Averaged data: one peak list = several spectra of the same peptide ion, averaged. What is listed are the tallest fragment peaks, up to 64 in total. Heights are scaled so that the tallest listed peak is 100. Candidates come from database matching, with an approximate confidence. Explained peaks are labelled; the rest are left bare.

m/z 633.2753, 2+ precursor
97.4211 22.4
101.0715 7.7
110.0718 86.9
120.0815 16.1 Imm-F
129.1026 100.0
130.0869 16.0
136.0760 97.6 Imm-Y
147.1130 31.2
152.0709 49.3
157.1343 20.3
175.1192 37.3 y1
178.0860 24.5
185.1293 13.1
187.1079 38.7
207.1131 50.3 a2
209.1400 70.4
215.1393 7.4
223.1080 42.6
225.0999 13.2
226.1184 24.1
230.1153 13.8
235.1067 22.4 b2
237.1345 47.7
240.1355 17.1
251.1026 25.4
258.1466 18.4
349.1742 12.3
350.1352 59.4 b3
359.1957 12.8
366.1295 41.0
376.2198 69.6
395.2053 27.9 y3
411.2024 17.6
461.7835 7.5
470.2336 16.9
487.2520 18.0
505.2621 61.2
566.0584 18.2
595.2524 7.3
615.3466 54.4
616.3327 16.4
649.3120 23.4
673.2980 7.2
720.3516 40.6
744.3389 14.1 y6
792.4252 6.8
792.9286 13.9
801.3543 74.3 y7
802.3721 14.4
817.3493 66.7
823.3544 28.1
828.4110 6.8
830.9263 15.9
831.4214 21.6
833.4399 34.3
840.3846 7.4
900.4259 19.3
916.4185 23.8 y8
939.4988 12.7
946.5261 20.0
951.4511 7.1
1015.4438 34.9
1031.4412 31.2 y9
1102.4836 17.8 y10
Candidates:
1. YADV[Oxidation]GSFDYGR - almost certain, 99%
Modified residues: oxidation on V4
Elemental formula: C56H76N14O20
Theoretical neutral mass: 1264.5360 Da
Matched intensity: 25%
Backbone bonds with an ion: 7 of 10

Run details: The origin of the sample is Escherichia coli. The method of fragmentation was HCD.